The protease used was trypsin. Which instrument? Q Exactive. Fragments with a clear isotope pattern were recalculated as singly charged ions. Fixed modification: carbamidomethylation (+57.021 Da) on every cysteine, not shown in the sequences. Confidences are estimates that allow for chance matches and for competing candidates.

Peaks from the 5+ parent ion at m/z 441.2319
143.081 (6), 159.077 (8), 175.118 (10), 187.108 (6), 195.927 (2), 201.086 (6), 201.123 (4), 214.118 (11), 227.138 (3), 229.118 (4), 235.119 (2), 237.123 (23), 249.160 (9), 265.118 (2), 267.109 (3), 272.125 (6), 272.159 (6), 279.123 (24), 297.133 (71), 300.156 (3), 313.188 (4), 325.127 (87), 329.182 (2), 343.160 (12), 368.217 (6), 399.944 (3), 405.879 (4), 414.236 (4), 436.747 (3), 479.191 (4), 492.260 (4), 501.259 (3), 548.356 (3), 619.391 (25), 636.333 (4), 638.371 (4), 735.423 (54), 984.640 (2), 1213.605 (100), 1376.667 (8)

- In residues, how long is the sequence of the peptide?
  20 amino acid residues.

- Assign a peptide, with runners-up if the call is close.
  {"AAAEVLSALYPDEHPHNVLR": 0.99}

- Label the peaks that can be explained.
  175.118 y1; 638.371 y5; 735.423 y6; 368.217 y6 2+; 436.747 y7 2+; 1213.605 y10; 1376.667 y11; 143.081 b2; 214.118 b3; 343.160 b4; 492.260 y8-H2O 2+; 159.077 SA internal; 201.086 AE internal; 201.123 LS internal; 229.118 EV internal; 235.119 HP internal; 267.109 EH internal; 272.125 AAE internal; 272.159 LSA internal; 300.156 AEV internal; 479.191 PDEH internal